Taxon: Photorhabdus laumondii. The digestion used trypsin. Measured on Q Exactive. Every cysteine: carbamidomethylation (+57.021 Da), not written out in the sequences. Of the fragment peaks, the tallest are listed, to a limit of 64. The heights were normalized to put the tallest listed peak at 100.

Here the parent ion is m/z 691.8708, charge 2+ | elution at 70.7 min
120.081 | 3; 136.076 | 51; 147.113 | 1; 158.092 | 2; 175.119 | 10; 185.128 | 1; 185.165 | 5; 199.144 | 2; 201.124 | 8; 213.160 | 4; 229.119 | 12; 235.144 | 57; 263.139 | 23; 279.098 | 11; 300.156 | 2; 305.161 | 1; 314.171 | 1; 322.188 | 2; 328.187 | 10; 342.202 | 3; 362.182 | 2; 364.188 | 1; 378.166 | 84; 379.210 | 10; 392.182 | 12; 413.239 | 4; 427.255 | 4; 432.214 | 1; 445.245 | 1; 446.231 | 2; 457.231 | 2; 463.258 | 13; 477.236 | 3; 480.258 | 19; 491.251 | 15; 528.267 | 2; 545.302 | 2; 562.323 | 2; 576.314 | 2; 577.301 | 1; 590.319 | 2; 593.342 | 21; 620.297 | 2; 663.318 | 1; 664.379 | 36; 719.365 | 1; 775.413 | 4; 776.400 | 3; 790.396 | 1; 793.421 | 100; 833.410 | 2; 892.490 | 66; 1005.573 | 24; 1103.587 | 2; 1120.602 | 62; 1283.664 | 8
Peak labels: 793.42 y7, 378.17 b3, 892.49 y8, 1120.60 y10, 235.14 a2, 136.08 immonium Y, 664.38 y6, 1005.57 y9, 263.14 b2, 593.34 y5, 480.26 y4, 491.25 b4, 463.26 a4, 392.18 internal YDL, 229.12 internal DL, 279.10 internal YD, 175.12 y1, 328.19 internal DLV, 379.21 y3, 201.12 internal DL-CO, 1283.66 y11, 185.17 internal LV-CO, 775.41 y7-H2O, 213.16 internal LV, 413.24 internal LVEA, 120.08 immonium F, 776.40 y7-NH3, 342.20 internal LVE, 300.16 internal VEA, 457.23 internal DLVE, 590.32 b5, 562.32 a5, 362.18 y3-NH3, 576.31 y5-NH3, 158.09 y1-NH3, 322.19 y2, 305.16 y2-NH3, 790.40 b7, 185.13 internal AI, 719.37 b6, 314.17 internal EAI
Rank 1: VYDLVEAITGFR [secure]
Mods: none
Share of listed intensity explained: 96%
Neutral mass: 1381.727 Da